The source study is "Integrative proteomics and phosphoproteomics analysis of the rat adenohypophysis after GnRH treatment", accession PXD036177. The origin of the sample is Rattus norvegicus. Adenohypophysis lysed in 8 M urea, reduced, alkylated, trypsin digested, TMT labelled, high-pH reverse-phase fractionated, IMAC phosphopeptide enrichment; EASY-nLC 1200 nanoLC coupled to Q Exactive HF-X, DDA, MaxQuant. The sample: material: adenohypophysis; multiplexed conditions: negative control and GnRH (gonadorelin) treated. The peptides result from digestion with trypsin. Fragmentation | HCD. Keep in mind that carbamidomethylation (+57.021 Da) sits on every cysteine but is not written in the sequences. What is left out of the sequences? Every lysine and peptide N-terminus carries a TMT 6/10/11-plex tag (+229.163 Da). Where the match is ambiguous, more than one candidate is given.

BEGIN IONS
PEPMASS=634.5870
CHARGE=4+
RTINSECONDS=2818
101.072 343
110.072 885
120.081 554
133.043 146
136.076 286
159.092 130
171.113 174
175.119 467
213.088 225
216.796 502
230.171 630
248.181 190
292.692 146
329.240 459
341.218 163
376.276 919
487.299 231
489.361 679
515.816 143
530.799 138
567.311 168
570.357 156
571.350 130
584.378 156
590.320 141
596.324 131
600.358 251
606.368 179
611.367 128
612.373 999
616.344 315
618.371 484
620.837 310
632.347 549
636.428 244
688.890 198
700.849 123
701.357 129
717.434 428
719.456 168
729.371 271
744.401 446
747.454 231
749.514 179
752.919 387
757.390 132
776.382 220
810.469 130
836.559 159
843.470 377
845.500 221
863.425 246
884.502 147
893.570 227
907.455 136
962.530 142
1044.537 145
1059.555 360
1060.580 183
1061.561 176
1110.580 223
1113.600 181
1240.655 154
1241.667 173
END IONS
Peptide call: VPWPTPDLCPVCHEEIK (almost certain)
Modified residues: only the fixed ones
Elemental formula: C109[13C]8H181N25[15N]2O31S2
Error: +4.8 ppm
Intensity explained: 38%
Bonds covered: 11 of 16
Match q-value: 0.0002
Protein's organism: Rattus norvegicus
Measured neutral mass: 2534.319 Da
Order taken from the database: P2-W3, P4-T5, P6-D7, P10-V11
What each peak is:
110.072: H immonium
133.043: C(cam) immonium
159.092: W immonium
230.171: cleaved tag
329.240: b1
376.276: y1
489.361: y2
584.378: a3
612.373: b3
620.837: y8 2+
700.849: y9 2+
747.454: y4
757.390: y10 2+
810.469: b5
863.425: y12 2+
884.502: y5
1044.537: y6
1240.655: y8
1241.667: y8 M+1